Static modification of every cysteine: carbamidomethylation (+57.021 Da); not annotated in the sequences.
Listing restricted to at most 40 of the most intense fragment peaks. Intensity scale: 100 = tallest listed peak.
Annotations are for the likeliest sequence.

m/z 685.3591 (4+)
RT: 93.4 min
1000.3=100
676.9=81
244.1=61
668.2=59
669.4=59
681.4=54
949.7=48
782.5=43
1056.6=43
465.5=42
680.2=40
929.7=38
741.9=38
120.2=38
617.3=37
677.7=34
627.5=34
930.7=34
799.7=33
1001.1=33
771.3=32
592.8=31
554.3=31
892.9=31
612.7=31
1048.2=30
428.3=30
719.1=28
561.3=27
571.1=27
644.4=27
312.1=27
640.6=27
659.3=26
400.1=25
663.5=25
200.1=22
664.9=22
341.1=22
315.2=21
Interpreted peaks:
- y2, 312.1
- y4, 554.3
- y6, 782.5
- y7, 929.7
- y7²⁺, 465.5
- y14²⁺, 892.9
- y15²⁺, 949.7
- y16²⁺, 1000.3
- y17²⁺, 1056.6
- b3, 244.1
- b5, 428.3
- b7, 627.5
- b14²⁺, 741.9
- b15²⁺, 799.7
- y12²⁺ or y19³⁺, 771.3
- imm(F), 120.2
Proposed sequence: AGDLAAQLTNLEERDVLFIDEIHR
Posterior probability: 0.99
Molecular formula: C119H192N34O40 | Calculated mass: 2737.4035 Da | Intensity explained: 45% | Cleavages seen: 12 of 23 | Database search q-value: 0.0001 | Protein's organism: Methylorubrum extorquens | Measured neutral mass: 2737.407 Da

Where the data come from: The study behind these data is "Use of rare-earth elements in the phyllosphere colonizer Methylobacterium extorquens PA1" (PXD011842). The origin of the sample is Methylorubrum extorquens PA1. Sample conditions: strain: PA1; material: bacterial cells; setting: in planta (Arabidopsis thaliana phyllosphere). Digestion of the proteins employed trypsin. Recorded with HCD fragmentation (instrument: Orbitrap Fusion). Fragment m/z values are accurate only to about 0.5.